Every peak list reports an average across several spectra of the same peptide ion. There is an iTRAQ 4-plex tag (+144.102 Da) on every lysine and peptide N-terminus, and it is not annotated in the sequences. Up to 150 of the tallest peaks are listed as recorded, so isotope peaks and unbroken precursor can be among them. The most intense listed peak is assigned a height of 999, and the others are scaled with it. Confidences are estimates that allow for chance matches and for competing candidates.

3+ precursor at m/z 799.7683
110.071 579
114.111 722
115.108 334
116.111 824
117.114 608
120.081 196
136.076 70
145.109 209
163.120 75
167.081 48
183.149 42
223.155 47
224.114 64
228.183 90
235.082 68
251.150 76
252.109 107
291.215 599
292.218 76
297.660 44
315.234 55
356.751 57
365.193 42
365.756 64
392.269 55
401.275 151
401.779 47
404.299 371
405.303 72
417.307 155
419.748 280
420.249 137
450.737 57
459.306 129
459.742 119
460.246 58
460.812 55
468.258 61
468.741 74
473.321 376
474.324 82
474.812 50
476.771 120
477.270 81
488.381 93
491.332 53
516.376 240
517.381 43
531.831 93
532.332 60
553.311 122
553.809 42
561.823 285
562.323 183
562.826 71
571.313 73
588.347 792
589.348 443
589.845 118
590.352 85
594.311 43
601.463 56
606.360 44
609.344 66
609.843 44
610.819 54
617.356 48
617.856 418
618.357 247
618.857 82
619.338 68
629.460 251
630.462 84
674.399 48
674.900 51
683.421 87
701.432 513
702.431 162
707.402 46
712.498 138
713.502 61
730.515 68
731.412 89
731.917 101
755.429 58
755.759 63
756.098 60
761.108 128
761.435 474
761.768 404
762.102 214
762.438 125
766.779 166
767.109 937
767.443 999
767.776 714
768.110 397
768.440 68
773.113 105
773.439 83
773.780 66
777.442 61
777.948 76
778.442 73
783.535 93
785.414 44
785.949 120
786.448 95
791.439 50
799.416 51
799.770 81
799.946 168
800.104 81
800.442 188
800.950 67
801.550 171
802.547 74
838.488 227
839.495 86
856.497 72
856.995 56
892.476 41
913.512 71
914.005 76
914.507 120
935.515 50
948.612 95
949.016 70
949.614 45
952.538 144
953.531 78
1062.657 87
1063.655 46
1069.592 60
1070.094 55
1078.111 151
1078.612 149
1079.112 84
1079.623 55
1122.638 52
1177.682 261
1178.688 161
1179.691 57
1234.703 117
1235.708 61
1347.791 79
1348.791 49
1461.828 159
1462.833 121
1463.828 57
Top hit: KVITAFNDGLNHLDS(ph)LK
Match probability: 0.99
Modifications: phosphorylation on S15
Molecular formula: C96[13C]9H174N26[15N]3O32P
Share of listed intensity explained: 77%
Protein: Hemoglobin subunit beta-1 (Hbb-b1, P02088)
Residues: 67-83
Organism: Mus musculus
Peak assignments: 291.215 is y1, 404.299 is y2, 468.741 is y6++, 610.819 is y9++, 417.307 is b1, 516.376 is b2, 629.460 is b3, 315.234 is b3++, 730.515 is b4, 365.756 is b4++, 801.550 is b5, 401.275 is b5++, 948.612 is b6, 474.812 is b6++, 1062.657 is b7, 531.831 is b7++, 1177.682 is b8, 1234.703 is b9, 617.856 is b9++, 1347.791 is b10, 674.399 is b10++, 1461.828 is b11, 731.412 is b11++, 856.497 is b13++, 473.321 is y3-H3PO4, 588.347 is y4-H3PO4, 701.432 is y5-H3PO4, 838.488 is y6-H3PO4, 419.748 is y6-H3PO4++, 952.538 is y7-H3PO4, 476.771 is y7-H3PO4++, 1122.638 is y9-H3PO4, 561.823 is y9-H3PO4++, 619.338 is y10-H3PO4++, 785.414 is y13-H3PO4++, 892.476 is y15-H3PO4++, 712.498 is b4-H2O, 356.751 is b4-H2O++, 783.535 is b5-H2O, 392.269 is b5-H2O++, 609.344 is b9-NH3++, 791.439 is b12-NH3++, 488.381 is a2, 601.463 is a3, 767.109 is p-H3PO4+++, 799.770 is p+++, 223.155 is int(HL-CO), 224.114 is int(NH-CO), 251.150 is int(HL), 252.109 is int(NH), 365.193 is int(LNH), 110.071 is H immonium, 120.081 is F immonium, 145.109 is intact tag, 114.111 is tag reporter, 115.108 is tag reporter, 116.111 is tag reporter, 117.114 is tag reporter, 292.218 is y1 13C, 401.779 is b5++ 13C, 405.303 is y2 13C, 420.249 is y6-H3PO4++ 13C, 474.324 is y3-H3PO4 13C, 477.270 is y7-H3PO4++ 13C, 517.381 is b2 13C, 532.332 is b7++ 13C, 562.323 is y9-H3PO4++ 13C, 562.826 is y9-H3PO4++ 13C2, 589.348 is y4-H3PO4 13C, 590.352 is y4-H3PO4 13C2, 609.843 is b9-NH3++ 13C, 618.357 is b9++ 13C, 618.857 is b9++ 13C2, 630.462 is b3 13C, 674.900 is b10++ 13C, 702.431 is y5-H3PO4 13C, 713.502 is b4-H2O 13C, 731.917 is b11++ 13C, 767.443 is p-H3PO4+++ 13C, 767.776 is p-H3PO4+++ 13C2, 768.110 is p-H3PO4+++ 13C3, 800.104 is p+++ 13C, 800.442 is p+++ 13C2, 802.547 is b5 13C, 839.495 is y6-H3PO4 13C, 856.995 is b13++ 13C, 949.614 is b6 13C, 953.531 is y7-H3PO4 13C, 1063.655 is b7 13C, 1178.688 is b8 13C, 1179.691 is b8 13C2, 1235.708 is b9 13C, 1348.791 is b10 13C, 1462.833 is b11 13C, 1463.828 is b11 13C2

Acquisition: The sample was taken from Mus musculus. The spectra were recorded with HCD fragmentation.